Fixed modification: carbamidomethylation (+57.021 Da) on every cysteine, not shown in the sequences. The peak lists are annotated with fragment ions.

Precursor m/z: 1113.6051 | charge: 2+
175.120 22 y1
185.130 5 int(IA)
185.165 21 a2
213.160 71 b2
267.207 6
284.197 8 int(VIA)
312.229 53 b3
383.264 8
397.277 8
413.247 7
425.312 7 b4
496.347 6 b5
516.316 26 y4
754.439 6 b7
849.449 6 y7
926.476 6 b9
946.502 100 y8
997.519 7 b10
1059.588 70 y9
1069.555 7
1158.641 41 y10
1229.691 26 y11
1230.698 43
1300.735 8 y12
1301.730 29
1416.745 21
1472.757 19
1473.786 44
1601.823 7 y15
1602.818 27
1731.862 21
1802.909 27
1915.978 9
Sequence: VIVIAEEGDAAVLPFADEVIR
Chance of being right: 99%
Next best: none in contention
Modifications: none; Formula: C101H164N24O32; Calculated mass: 2225.1943 Da; Error: +0.6 ppm; Matched intensity: 64%; Bonds covered: 14 of 20; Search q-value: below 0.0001; Observed mass: 2225.196 Da; Residues the ladder does not order: V1-I2, G8-D9, F15-D17, E18-I20

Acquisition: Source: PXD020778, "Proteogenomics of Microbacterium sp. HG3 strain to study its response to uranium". The biological source of the sample is Microbacterium sp. Conditions of this sample: strain: HG3. The peptides come from proteins digested with trypsin. Tandem mass spectra were obtained on Q Exactive HF.